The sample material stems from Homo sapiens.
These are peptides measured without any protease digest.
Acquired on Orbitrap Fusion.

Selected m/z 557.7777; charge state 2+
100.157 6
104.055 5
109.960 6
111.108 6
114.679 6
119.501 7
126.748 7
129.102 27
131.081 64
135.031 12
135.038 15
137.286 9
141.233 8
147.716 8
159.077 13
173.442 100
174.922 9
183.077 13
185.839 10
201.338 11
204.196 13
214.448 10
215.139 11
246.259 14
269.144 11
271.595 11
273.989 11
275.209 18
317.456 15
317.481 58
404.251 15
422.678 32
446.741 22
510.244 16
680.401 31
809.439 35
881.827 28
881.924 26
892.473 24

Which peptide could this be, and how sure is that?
{"SAM(+15.99)EYLEKK": "almost certain, 99%"}

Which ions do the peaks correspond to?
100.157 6 ?
104.055 5 imm M
109.960 6 ?
111.108 6 ?
114.679 6 ?
119.501 7 ?
126.748 7 ?
129.102 27 y(1)-H2O
131.081 64 a(2)
135.031 12 ?
135.038 15 ?
137.286 9 ?
141.233 8 ?
147.716 8 ?
159.077 13 b(2)
173.442 100 ?
174.922 9 ?
183.077 13 ?
185.839 10 ?
201.338 11 ?
204.196 13 ?
214.448 10 ?
215.139 11 ?
246.259 14 ?
269.144 11 ?
271.595 11 ?
273.989 11 ?
275.209 18 y(2)
317.456 15 ?
317.481 58 ?
404.251 15 y(3)
422.678 32 ?
446.741 22 ?
510.244 16 ?
680.401 31 y(5)
809.439 35 y(6)
881.827 28 ?
881.924 26 ?
892.473 24 ?

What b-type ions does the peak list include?
b2.